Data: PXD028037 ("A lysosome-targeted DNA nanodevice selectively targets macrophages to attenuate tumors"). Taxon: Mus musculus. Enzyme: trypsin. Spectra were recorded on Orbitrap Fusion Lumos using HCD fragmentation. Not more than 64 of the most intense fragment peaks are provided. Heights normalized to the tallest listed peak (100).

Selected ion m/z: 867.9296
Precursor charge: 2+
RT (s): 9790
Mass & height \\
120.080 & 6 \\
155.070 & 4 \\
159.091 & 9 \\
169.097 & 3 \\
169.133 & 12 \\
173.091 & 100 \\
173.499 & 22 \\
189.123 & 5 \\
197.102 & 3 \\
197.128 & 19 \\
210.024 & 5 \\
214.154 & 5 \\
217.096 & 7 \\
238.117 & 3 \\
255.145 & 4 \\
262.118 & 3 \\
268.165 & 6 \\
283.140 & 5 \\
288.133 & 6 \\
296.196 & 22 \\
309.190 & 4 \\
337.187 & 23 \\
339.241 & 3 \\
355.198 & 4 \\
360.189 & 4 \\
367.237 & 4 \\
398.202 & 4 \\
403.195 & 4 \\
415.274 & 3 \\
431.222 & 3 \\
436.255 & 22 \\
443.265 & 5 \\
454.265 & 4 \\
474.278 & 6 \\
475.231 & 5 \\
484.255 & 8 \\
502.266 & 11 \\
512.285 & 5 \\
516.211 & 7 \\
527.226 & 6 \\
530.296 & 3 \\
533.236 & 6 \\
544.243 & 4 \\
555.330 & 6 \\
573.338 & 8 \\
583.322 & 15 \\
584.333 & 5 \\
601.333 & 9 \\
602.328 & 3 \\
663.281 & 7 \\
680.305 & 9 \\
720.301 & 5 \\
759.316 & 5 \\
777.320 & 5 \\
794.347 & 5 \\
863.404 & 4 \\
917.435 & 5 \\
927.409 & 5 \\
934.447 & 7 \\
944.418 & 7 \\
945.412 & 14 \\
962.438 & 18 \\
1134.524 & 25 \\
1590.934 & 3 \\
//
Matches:
* FSAPVVPSSFNFGGPAPG (prob. 0.90)
Calculated mass: 1733.8413 Da
Intensity explained: 46%
Cleavages seen: 6 of 17
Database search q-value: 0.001
Protein match: Importin-7 (Ipo7, Q9EPL8)
Taxon: Mus musculus
Specificity: one end was not made by the enzyme
Stretches of unproven order: F1-P4, P7-S9, F10-G13, G14-A16, P17-G18
Interpreted peaks: 120.080 is Imm-F | 173.091 is y2 | 217.096 is b2-H2O | 262.118 is internal FGG | 268.165 is internal APV | 283.140 is internal GGPA | 288.133 is b3-H2O | 296.196 is internal PVV | 355.198 is internal SAPV | 398.202 is y5 | 403.195 is b4 | 484.255 is b5-H2O | 502.266 is b5 | 533.236 is internal PSSFN | 573.338 is a6 | 583.322 is b6-H2O | 601.333 is b6 | 680.305 is internal PSSFNF | 863.404 is y9 | 1134.524 is y12